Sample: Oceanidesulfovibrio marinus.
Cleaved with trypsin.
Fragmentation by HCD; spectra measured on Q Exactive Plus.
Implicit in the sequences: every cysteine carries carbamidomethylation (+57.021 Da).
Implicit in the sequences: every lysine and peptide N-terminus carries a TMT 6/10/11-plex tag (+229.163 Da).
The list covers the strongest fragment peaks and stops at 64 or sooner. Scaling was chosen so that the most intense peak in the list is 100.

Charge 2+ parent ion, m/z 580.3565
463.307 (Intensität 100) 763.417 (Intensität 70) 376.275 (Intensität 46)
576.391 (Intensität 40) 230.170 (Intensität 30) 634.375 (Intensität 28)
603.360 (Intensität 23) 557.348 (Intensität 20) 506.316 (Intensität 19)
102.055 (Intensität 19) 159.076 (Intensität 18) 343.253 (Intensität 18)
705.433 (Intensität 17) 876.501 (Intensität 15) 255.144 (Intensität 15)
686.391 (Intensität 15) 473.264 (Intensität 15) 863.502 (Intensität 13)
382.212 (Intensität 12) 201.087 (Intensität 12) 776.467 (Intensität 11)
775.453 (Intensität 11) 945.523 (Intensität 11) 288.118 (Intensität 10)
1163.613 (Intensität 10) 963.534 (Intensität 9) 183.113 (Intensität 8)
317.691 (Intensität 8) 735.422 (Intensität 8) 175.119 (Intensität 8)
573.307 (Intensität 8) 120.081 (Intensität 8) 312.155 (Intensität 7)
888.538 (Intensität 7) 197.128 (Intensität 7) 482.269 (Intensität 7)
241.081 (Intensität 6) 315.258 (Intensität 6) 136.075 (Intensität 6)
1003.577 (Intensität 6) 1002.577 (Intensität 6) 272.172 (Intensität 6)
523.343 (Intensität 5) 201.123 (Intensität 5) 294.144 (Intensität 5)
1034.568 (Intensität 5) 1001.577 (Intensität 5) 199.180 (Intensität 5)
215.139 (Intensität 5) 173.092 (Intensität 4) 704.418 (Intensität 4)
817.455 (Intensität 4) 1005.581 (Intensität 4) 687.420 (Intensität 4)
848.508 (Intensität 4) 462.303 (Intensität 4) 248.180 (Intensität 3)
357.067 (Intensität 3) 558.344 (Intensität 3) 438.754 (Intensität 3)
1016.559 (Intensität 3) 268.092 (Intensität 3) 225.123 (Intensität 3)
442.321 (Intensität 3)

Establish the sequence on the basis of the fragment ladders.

The precursor at m/z 580.3565, charge 2+, has a neutral mass of 1158.698 Da.

y ions read from the C-terminal end; the starting point is water plus a proton (19.018):
y1 175.119: +156.101 = R
y2 272.172: +97.053 = P
y ion 603.360: +331.188 = a stretch that the mass alone does not identify
y ion 817.455: +214.095 = tentatively D + V, order unknown
MH+ minus the last y ion: 342.25 = L/I with the terminal +229.16

With a proton (1.007) as the starting point, the b ladder from the N-terminus reads:
b1 343.253: +342.246 = L/I with the terminal +229.16
b2 442.321: +99.068 = V
b3 557.348: +115.027 = perhaps D
b4 704.418: +147.070 = F
b5 775.453: +71.035 = A
b6 888.538: +113.085 = L/I
From the last b ion to the whole peptide (MH+ - H2O): 253.16 = tentatively P + R, order unknown

Reading, N- to C-terminus: LV<gap 115.027>FALPR (unresolved stretches are given as masses). Read L as L or I.

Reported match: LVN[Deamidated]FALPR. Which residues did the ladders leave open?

115.027 Da is N[Deamidated], whose residues add up to 115.027.
The whole peptide comes to 1158.696 Da, against 1158.698 measured.

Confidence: 0.99
Fragment assignments: 120.081 -> F immonium, 175.119 -> y1, 230.170 -> whole tag, 255.144 -> y2-NH3, 272.172 -> y2, 315.258 -> a1, 343.253 -> b1, 442.321 -> b2, 557.348 -> b3, 603.360 -> y5, 704.418 -> b4, 775.453 -> b5, 817.455 -> y7, 888.538 -> b6